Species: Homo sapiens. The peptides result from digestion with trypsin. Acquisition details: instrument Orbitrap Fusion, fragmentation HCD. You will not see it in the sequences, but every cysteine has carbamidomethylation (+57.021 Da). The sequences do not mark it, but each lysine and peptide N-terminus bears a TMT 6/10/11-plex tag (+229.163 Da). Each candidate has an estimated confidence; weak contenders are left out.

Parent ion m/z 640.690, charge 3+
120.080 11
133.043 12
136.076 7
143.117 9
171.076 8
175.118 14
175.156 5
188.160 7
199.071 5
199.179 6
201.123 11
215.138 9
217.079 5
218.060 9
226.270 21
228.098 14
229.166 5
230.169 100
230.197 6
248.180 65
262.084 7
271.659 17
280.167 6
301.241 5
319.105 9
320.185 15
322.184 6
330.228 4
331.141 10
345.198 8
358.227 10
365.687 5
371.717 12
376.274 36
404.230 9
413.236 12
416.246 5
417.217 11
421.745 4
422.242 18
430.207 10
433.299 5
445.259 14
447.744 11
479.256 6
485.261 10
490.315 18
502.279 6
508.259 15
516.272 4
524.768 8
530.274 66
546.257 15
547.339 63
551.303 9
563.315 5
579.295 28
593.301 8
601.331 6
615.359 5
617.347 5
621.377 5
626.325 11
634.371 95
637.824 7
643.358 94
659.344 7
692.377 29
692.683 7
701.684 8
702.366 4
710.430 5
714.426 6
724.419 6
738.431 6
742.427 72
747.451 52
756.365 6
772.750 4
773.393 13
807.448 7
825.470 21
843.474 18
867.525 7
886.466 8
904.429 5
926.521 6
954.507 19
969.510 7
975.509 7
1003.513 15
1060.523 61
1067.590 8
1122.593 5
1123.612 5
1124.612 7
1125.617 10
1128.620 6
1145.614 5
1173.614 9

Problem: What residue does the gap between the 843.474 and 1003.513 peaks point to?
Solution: With a residue mass of 160.031, cysteine (C) with carbamidomethylation matches the gap of 160.039.

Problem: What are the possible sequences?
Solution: QGDLVTCGILSGNK
Reliability: 0.99
Also possible: none close

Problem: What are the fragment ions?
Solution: 133.043 is imm(C(cam)); 201.123 is int(VT); 218.060 is int(CG); 230.169 is intact tag; 262.084 is int(TC); 319.105 is int(TCG); 330.228 is a1; 331.141 is int(CGI); 358.227 is b1; 376.274 is y1; 490.315 is y2; 502.279 is a3; 530.274 is b3; 547.339 is y3; 617.347 is y4-NH3; 626.325 is b4-NH3; 634.371 is y4; 643.358 is b4; 724.419 is b5-H2O; 742.427 is b5; 747.451 is y5; 825.470 is b6-H2O; 843.474 is b6; 975.509 is a7; 1003.513 is b7; 1060.523 is b8; 1145.614 is a9; 1173.614 is b9

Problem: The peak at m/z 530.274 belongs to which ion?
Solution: The signal at m/z 530.274 corresponds to b3, namely the first 3 residues (QGD), charge 1+.

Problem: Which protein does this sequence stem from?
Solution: Iron-responsive element-binding protein 2 (IREB2, P48200), residues 598 to 611.